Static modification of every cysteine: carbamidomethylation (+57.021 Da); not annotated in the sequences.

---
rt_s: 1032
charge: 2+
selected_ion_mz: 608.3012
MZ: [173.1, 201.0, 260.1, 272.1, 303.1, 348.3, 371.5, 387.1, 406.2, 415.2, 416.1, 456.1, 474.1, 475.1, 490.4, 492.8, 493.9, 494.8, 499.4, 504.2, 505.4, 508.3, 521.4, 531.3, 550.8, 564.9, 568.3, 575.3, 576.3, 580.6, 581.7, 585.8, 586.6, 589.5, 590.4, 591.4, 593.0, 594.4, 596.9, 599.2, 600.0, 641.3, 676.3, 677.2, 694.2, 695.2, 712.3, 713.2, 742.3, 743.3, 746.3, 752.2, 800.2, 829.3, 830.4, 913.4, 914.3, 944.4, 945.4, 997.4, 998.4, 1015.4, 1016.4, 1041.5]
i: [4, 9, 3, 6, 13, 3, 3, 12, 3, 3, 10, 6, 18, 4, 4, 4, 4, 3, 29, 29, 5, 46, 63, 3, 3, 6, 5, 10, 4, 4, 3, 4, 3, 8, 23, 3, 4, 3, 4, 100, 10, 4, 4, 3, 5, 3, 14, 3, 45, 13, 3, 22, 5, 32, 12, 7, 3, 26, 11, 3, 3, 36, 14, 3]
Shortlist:
- SLADSPNDLGAR: 99%
Modifications: none; Monoisotopic mass: 1214.5891 Da; Backbone bonds with an ion: 8 of 11; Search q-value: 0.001; Precursor neutral mass: 1214.588 Da; Order not fixed by the main ion series: S1-L2, P6-N7, G10-A11
Ion assignments:
y3: 303.1
y4: 416.1
y5: 531.3
y7: 742.3
y8: 829.3
y8^2: 415.2
y9: 944.4
y10: 1015.4
y10^2: 508.3
b2: 201.0
b3: 272.1
b4: 387.1
b5: 474.1
b8: 800.2
b9: 913.4
b11: 1041.5
y10-18: 997.4
y10-18^2: 499.4
b5-18: 456.1
a2: 173.1
precursor-18^2: 599.2
b5+i: 475.1
y7+i: 743.3
y8+i: 830.4
b9+i: 914.3
y9+i: 945.4
y10+i: 1016.4

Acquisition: Taxon: Vibrio cholerae. The study asks how the rhomboid-like protease rhombosortase (RssP) affects the release of GlyGly-CTERM proteins such as the serine protease VesB by Vibrio cholerae. Culture supernatants of wild type and an rssP::kan insertion mutant grown in LB were pooled from three experiments, separated by SDS-PAGE into ten gel segments and compared by spectral counting. Sample conditions: strain: N16961 (El Tor O1); material: culture supernatant; genotype: wild type; medium: LB broth; fraction: gel segment 10. Proteolysis: trypsin. Acquired on LTQ Orbitrap Velos. Fragment tolerance: 0.5 m/z.